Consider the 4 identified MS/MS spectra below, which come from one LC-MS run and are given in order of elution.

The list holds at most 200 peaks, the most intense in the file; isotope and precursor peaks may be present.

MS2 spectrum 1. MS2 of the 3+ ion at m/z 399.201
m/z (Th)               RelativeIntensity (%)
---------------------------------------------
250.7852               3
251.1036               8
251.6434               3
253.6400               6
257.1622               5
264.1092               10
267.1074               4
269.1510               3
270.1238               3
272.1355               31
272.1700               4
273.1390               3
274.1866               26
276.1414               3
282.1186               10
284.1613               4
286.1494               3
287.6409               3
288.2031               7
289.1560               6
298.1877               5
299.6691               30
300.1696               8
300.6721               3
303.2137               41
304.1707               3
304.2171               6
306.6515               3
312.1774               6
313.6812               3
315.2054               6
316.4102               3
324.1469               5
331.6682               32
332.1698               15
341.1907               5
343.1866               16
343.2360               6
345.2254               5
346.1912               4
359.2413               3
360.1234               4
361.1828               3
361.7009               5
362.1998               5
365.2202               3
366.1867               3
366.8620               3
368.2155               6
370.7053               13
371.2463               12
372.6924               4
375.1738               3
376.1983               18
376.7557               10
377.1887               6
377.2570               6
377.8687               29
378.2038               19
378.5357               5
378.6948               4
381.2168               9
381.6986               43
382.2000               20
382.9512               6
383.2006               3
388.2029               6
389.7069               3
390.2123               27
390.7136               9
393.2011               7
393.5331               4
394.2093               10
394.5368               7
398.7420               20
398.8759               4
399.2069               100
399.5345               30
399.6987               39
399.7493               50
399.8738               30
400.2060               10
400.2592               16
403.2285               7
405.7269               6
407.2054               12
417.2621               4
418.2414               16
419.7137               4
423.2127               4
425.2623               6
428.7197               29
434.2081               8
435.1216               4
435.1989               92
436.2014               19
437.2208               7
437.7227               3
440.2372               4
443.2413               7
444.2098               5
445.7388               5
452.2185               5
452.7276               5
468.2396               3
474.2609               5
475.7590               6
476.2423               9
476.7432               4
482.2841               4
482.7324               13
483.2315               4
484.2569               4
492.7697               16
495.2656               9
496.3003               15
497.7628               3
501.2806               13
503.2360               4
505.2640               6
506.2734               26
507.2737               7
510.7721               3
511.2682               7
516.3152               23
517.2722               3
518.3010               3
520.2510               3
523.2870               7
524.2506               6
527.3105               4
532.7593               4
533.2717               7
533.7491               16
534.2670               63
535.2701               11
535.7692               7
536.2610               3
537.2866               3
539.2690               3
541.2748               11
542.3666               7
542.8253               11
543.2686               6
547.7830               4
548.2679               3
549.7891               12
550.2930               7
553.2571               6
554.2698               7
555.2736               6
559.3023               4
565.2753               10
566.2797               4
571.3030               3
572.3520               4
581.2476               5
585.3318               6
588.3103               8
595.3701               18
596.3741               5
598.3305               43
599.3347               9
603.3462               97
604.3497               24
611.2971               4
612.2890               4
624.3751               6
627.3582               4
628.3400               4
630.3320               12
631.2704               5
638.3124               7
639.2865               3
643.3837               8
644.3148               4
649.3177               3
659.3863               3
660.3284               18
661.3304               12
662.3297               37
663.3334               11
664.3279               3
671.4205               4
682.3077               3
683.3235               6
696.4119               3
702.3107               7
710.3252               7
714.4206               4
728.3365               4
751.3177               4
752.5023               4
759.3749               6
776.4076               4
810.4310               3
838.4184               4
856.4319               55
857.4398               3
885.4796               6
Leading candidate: RDYVPM(+15.99)DKR - 0.99
Elemental formula: C50H82N16O16S
Intensity explained: 29%
Bond coverage: 7 of 8
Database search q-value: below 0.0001
Ions assigned: b2+ = 272.14, b2+ M+1 = 273.14, y5-CH4SO++ = 299.67, y5-CH4SO++ M+1 = 300.17, y5-CH4SO++ M+2 = 300.67, y2+ = 303.21, y2+ M+1 = 304.22, y5++ = 331.67, y5++ M+1 = 332.17, int PM(+15.99)D = 360.12, y6-NH3++ = 372.69, prec-CH4SO+++ = 377.87, prec-CH4SO+++ M+1 = 378.20, prec-CH4SO+++ M+2 = 378.54, prec-H2O+++ = 393.20, prec-H2O+++ M+1 = 393.53, a3+ = 407.21, y3+ = 418.24, b3+ = 435.20, b3+ M+1 = 436.20, y4-CH4SO+ = 501.28, a4+ = 506.27, a4+ M+1 = 507.27, y8++ = 520.25, b4+ = 534.27, b4+ M+1 = 535.27, y4+ = 565.28, y4+ M+1 = 566.28, y5-CH4SO+ = 598.33, y5-CH4SO+ M+1 = 599.33, y5-H2O+ = 644.31, y5+ = 662.33, y5+ M+1 = 663.33
Likely co-fragmented peptide: GHSIEVR (2+, m/z 399.22): y2+ = 274.19, b3+ = 282.12, y3+ = 403.23, y4+ = 516.32, b5+ = 524.25, y5+ = 603.35

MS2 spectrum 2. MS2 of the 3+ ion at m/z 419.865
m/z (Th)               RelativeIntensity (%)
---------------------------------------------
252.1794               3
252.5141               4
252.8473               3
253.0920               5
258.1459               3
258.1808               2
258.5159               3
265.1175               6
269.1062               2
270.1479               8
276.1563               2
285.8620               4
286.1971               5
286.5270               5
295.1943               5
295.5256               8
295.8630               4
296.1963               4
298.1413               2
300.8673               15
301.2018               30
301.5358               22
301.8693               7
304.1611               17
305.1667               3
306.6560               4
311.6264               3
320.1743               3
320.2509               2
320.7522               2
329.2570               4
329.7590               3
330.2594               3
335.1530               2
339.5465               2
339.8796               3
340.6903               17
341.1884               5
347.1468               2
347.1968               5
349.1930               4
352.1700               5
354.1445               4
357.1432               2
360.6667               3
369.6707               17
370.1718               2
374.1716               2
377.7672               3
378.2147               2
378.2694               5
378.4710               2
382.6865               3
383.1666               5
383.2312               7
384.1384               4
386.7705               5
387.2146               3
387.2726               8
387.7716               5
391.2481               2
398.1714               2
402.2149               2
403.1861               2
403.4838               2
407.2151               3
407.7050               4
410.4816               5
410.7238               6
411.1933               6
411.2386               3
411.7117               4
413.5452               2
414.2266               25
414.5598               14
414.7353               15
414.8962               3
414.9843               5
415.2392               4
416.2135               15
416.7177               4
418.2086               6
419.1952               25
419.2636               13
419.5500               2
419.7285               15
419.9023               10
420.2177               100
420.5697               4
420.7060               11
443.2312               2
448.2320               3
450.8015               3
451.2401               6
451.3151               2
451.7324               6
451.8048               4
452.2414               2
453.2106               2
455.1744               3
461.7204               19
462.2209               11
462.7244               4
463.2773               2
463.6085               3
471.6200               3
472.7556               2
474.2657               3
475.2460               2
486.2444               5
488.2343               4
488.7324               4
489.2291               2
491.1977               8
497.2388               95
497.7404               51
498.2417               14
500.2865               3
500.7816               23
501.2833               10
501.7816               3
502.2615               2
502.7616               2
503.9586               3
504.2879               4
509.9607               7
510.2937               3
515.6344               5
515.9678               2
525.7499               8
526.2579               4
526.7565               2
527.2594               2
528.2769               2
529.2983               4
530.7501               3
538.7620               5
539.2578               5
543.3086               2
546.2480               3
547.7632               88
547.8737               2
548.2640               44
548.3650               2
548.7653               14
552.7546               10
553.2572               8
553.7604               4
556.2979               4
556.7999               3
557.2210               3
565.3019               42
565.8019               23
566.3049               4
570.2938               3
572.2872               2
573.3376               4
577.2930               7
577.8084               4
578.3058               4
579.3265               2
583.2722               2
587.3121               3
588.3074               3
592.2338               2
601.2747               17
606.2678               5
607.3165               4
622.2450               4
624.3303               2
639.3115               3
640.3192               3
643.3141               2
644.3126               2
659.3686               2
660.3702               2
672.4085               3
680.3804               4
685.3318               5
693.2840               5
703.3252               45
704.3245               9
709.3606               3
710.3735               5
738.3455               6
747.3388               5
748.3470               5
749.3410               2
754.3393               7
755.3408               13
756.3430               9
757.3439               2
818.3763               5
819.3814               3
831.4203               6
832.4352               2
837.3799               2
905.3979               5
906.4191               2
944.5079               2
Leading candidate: YTASAC(+57.02)RIC(+57.02)R - 0.99
Elemental formula: C50H84N18O16S2
Intensity explained: 26%
Bond coverage: 7 of 9
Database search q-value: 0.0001
Protein's organism: Myxococcus xanthus
Ions assigned: b2+ = 265.12, y2+ = 335.15, y5-NH3++ = 374.17, y5++ = 382.69, y6++ = 418.21, y3+ = 448.23, y7++ = 461.72, y8-H2O++ = 488.23, y8-H2O++ M+1 = 488.73, y8++ = 497.24, y8++ M+1 = 497.74, y8++ M+2 = 498.24, y9-H2O++ = 538.76, y9++ = 547.76, y9++ M+1 = 548.26, y9++ M+2 = 548.77, y4-NH3+ = 587.31, y5-NH3+ = 747.34, y5-NH3+ M+1 = 748.35, y6-NH3+ = 818.38, y6-NH3+ M+1 = 819.38, y7-NH3+ = 905.40, b8-NH3+ = 906.42
Likely co-fragmented peptide: SNIIKPGSDAEK (3+, m/z 420.23): y2+ = 276.16, y4+ = 462.22, y6+ = 606.27, y7+ = 703.33, y8+ = 831.42, y9+ = 944.51

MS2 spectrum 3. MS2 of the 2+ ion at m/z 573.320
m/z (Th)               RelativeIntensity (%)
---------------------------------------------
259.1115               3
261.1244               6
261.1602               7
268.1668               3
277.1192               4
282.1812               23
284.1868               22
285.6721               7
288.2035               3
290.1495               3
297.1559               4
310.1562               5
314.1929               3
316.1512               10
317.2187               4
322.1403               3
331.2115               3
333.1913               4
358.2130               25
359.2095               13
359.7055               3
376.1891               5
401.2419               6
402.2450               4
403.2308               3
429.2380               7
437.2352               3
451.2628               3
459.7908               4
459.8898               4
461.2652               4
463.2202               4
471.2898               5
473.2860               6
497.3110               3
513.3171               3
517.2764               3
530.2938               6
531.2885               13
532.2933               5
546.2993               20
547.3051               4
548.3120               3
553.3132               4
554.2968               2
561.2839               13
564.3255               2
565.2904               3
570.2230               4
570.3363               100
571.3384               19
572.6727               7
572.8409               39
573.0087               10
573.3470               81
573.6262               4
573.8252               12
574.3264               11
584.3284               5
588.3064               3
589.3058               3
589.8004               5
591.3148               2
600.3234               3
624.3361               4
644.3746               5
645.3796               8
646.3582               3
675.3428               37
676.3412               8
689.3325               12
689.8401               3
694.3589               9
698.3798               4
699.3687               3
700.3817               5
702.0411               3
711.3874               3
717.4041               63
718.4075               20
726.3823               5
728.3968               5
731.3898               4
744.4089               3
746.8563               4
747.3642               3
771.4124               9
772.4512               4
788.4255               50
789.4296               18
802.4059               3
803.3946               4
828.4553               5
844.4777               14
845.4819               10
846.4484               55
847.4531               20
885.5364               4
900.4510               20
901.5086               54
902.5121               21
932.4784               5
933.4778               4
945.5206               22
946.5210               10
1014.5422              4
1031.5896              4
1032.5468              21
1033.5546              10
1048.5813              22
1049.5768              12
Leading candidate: LSVEFPAAGVR - 0.99
Elemental formula: C52H84N14O15
Intensity explained: 37%
Bond coverage: 8 of 10
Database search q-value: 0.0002
Protein's organism: Myxococcus xanthus
Ions assigned: b3-H2O+ = 282.18, y6++ = 285.67, int PAAG = 297.16, int SVE = 316.15, y3+ = 331.21, y7++ = 359.21, a4+ = 401.24, b4+ = 429.24, int SVEF = 463.22, y5+ = 473.29, y6-NH3+ = 553.31, prec-H2O++ = 564.33, y6+ = 570.34, y6+ M+1 = 571.34, y7-NH3+ = 700.38, y7+ = 717.40, y7+ M+1 = 718.41, b7-H2O+ = 726.38, b7+ = 744.41, y8-H2O+ = 828.46, y8+ = 846.45, y8+ M+1 = 847.45, y9+ = 945.52, y9+ M+1 = 946.52, y10-H2O+ = 1014.54, y10+ = 1032.55, y10+ M+1 = 1033.55
Likely co-fragmented peptide: FVEFYGSGLK (2+, m/z 573.79): y3+ = 317.22, b3+ = 376.19, y6+ = 624.34, y8+ = 900.45

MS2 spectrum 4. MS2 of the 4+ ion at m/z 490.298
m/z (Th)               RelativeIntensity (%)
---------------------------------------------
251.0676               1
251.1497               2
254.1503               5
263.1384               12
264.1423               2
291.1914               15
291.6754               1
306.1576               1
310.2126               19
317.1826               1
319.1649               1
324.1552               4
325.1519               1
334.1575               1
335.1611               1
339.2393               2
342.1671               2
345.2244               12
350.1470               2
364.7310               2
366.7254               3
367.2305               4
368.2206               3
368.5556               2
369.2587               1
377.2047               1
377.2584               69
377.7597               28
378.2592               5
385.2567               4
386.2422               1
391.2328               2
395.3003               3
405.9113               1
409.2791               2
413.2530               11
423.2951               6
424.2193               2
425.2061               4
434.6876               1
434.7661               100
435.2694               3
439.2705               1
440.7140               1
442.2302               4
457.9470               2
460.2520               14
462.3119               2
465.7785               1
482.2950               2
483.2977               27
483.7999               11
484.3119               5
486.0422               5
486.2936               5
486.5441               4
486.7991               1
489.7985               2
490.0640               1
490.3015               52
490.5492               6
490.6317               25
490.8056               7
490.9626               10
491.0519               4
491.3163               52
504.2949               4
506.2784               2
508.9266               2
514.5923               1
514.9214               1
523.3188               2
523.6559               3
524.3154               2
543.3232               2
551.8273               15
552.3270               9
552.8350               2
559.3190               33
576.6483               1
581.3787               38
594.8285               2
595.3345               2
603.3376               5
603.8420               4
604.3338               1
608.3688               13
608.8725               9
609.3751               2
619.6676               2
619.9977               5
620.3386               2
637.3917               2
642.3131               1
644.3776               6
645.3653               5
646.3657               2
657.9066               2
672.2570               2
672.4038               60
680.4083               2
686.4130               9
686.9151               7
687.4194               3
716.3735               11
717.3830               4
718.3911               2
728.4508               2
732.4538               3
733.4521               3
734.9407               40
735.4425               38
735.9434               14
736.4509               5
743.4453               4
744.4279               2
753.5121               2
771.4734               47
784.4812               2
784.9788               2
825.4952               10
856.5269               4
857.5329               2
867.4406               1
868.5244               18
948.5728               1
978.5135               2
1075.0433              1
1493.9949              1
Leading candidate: KVYVPGVLHPDLRVPLR - 0.99
Elemental formula: C92H152N26O21
Intensity explained: 50%
Bond coverage: 10 of 16
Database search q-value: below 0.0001
Protein's organism: Myxococcus xanthus
Ions assigned: int LH = 251.15, int VPG = 254.15, int VY = 263.14, int VY M+1 = 264.14, int VPL = 310.21, int HPD = 350.15, y9+++ = 368.22, y9+++ M+1 = 368.56, int LRV = 369.26, y6++ = 377.26, y6++ M+1 = 377.76, y6++ M+2 = 378.26, y3+ = 385.26, b3+ = 391.23, y10+++ = 405.91, y7++ = 434.77, y7++ M+1 = 435.27, y12+++ = 457.95, y8++ = 483.30, y8++ M+1 = 483.80, prec-NH3++++ = 486.04, prec-NH3++++ M+1 = 486.29, prec-NH3++++ M+2 = 486.54, prec-NH3++++ M+3 = 486.80, int PGVLH = 504.29, y14+++ = 523.32, y14+++ M+1 = 523.66, y9++ = 551.83, y9++ M+1 = 552.33, b11-NH3++ = 594.83, b11-NH3++ M+1 = 595.33, b11++ = 603.34, b11++ M+1 = 603.84, y10++ = 608.37, y10++ M+1 = 608.87, y10++ M+2 = 609.38, b6+ = 644.38, y11++ = 657.91, y12++ = 686.41, y12++ M+1 = 686.92, y12++ M+2 = 687.42, y13++ = 734.94, y13++ M+1 = 735.44, y13++ M+2 = 735.94, y13++ M+3 = 736.45, b7+ = 743.45, y6+ = 753.51, y14++ = 784.48, y14++ M+1 = 784.98, b8+ = 856.53, b8+ M+1 = 857.53, y7+ = 868.52, y8-NH3+ = 948.57

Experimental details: Sample: Myxococcus xanthus. Cells with biotin 100 µM and cephalexin 35 µg/ml for 4 h; RIPA lysis, streptavidin bead enrichment, on-bead trypsin digest, C18 desalting; nanoLC C18 40 min gradient, Orbitrap Exploris 480, data-dependent acquisition. Sample details: material: cells; treatment: biotin 100 µM and cephalexin 35 µg/ml; time: 4 h; medium: 1% CTT liquid medium; extract: streptavidin enrichment of biotinylated proteins, on-bead tryptic digest. Protease used: trypsin. Instrument used: Orbitrap Exploris 480. Fragmentation used: HCD.